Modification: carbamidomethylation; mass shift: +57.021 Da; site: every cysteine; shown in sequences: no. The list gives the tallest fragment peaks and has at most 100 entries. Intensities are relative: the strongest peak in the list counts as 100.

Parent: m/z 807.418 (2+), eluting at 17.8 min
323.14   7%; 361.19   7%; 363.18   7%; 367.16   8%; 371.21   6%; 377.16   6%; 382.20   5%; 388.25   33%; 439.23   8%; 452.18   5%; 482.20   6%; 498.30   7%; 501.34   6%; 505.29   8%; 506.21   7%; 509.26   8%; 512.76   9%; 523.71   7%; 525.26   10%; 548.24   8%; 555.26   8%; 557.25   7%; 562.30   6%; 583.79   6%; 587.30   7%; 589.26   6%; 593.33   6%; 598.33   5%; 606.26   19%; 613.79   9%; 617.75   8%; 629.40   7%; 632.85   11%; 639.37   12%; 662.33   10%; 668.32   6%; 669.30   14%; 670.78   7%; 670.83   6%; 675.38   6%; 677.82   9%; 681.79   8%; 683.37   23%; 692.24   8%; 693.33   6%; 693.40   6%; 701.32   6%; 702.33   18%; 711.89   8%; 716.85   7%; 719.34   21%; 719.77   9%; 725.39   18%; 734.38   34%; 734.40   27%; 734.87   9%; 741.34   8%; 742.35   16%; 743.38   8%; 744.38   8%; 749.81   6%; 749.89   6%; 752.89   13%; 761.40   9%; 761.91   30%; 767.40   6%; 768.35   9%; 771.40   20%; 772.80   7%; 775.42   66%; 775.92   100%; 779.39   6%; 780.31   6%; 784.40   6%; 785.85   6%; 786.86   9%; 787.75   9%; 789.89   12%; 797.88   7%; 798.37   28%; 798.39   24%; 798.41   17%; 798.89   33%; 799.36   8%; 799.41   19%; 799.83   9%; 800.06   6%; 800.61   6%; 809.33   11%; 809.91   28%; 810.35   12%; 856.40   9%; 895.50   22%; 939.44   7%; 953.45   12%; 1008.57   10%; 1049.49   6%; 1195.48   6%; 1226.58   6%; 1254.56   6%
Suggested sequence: M[Oxidation]TTQQLHEQILQK (firm, 99%)
Mods: oxidation on M1 | Molecular formula: C68H116N20O23S | Share of listed intensity explained: 37% | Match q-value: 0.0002 | Protein match: Orotidine 5'-phosphate decarboxylase (pyrF, A0AAC9GGG7) | Protein positions: 1-13 | Measured neutral mass: 1612.821 Da | Stretches of unproven order: M1-T2, L11-K13
Fragment annotation: 371.21 is y6-NH3++, 388.25 is y3, 501.34 is y4, 548.24 is b9-H2O++, 557.25 is b9++, 606.26 is b5, 613.79 is b10++, 629.40 is y5, 632.85 is y10++, 683.37 is y11++, 701.32 is b6-H2O, 719.34 is b6, 725.39 is y12-NH3++, 775.42 is p-CH4SO++, 775.92 is p-CH4SO++ 13C, 798.41 is p-H2O++, 798.89 is p-NH3++, 856.40 is b7, 895.50 is y7, 1008.57 is y8, 1049.49 is b9-CH4SO, 1226.58 is b10

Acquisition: The analysed material came from Flavobacterium sp. F52. Experimental condition: material: whole cells; medium: minimal A medium with glucose. Digestion of the proteins employed trypsin. Measurements were performed with Orbitrap Fusion as the instrument.